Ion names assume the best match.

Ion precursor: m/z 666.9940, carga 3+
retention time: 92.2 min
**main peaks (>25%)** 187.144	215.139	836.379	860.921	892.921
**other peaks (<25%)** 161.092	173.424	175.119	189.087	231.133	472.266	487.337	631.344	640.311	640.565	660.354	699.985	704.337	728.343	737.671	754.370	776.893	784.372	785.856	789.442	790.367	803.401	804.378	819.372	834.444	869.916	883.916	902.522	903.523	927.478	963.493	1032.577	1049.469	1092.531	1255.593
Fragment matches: 487.337: y4 | 834.444: y7 | 963.493: y8 | 1092.531: y9 | 1255.593: y10 | 728.343: y12(2+) | 785.856: y13(2+) | 836.379: y14(2+) | 892.921: y15(2+) | 215.139: b2 | 804.378: y14-CH4SO(2+) | 860.921: y15-CH4SO(2+) | 883.916: y15-H2O(2+) | 187.144: a2
Proposed peptide: TILTDAEYEEM[+15.9949]AEALRK [99%]
Chemical formula: C85H139N21O32S
Calculated mass: 1997.9616 Da
Explained intensity: 62%
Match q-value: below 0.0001
Organism: [Clostridium] asparagiforme
Residues whose order the peaks leave open: T1-I2, A6-E7, M11-E13, A14-K17

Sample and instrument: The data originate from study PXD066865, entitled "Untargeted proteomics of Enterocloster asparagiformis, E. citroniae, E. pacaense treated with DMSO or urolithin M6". Conditions of this sample: material: cell lysate; treatment: vehicle (DMSO); time: 4 h. Protease used: trypsin. MS instrument: Orbitrap Fusion.